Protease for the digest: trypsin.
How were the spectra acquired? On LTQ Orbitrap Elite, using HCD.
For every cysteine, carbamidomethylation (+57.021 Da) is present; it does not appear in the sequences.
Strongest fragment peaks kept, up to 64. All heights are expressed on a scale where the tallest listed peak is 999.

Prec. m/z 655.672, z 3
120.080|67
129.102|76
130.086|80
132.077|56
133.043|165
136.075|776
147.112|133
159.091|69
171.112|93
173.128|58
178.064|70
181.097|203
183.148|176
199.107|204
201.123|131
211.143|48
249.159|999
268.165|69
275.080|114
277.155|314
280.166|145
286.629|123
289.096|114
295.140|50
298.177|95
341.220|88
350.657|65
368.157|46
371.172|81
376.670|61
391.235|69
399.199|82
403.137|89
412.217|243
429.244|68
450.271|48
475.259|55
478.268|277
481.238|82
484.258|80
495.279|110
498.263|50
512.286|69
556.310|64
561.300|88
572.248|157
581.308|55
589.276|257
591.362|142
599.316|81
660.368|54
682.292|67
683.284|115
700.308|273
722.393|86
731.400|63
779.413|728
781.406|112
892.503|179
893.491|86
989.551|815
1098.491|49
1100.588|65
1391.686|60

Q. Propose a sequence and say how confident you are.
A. IYPTVNCQPLGMISLMK (prob. 0.99)

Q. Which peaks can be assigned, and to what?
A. 129.102 [y1-H2O], 130.086 [y1-NH3], 133.043 [immonium C(cam)], 136.075 [immonium Y], 147.112 [y1], 171.112 [internal LG], 173.128 [internal TV-CO], 181.097 [internal PT-H2O], 183.148 [internal PL-CO], 199.107 [internal PT], 201.123 [internal TV], 211.143 [internal PL], 249.159 [a2], 268.165 [internal PLG], 275.080 [internal NC], 277.155 [b2], 280.166 [internal PTV-H2O], 289.096 [internal CQ], 298.177 [internal PTV], 391.235 [y3], 403.137 [internal NCQ], 412.217 [internal PTVN], 475.259 [b4], 478.268 [y4], 495.279 [y9²⁺], 512.286 [internal PLGMI], 556.310 [b5-H2O], 572.248 [internal PTVNC], 700.308 [internal PTVNCQ], 722.393 [y6], 779.413 [y7], 892.503 [y8], 989.551 [y9], 1100.588 [y10-NH3], 1391.686 [y12]